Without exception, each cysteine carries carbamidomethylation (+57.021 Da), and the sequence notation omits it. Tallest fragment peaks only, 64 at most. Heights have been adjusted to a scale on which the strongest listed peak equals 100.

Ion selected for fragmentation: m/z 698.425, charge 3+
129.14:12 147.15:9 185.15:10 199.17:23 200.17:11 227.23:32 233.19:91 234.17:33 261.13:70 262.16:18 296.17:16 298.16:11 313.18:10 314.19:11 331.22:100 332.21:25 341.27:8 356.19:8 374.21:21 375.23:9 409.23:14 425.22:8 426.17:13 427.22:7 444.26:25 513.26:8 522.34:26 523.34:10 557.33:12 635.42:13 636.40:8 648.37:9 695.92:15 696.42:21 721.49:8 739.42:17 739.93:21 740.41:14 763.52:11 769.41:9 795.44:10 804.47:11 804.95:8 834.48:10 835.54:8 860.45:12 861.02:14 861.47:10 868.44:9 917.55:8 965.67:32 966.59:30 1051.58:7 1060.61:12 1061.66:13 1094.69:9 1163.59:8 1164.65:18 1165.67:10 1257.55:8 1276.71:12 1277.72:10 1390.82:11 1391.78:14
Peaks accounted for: 129.14: y_1-H2O+, 147.15: y_1+, 233.19: a_2+, 234.17: y_2+, 261.13: b_2+, 313.18: y_3-H2O+, 314.19: y_3-NH3+, 331.22: y_3+, 356.19: b_3-H2O+, 374.21: b_3+, 444.26: y_4+, 557.33: y_5+, 696.42: y_13++, 739.93: y_14++, 769.41: y_7+ or b_14++, 804.47: y_15++, 860.45: y_16++, 868.44: y_8+, 917.55: y_17++, 965.67: y_9+, 1164.65: y_11+, 1165.67: y_11+ 13C, 1390.82: y_13+
Match: LFLLESPEAKPVVILLPSK - 99%
PTMs: none; Chemical formula: C101H169N21O26; Calculated mass: 2092.2548 Da; Share of listed intensity explained: 52%; Backbone bonds with an ion: 13 of 18; From protein: Peptidase M50 (Tery_0417, Q119E4); Location: 193-211; Organism: Trichodesmium erythraeum; Neutral mass: 2092.253 Da; Residues whose order the peaks leave open: L1-F2, P7-E8, A9-K10, V12-I14

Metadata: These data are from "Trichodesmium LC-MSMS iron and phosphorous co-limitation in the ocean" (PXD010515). Sample: Trichodesmium erythraeum IMS101. Recorded for this sample: strain: IMS101. Digestion of the proteins employed trypsin. MS used: Orbitrap Fusion. Fragment masses are of low resolution, good to about 0.5 m/z.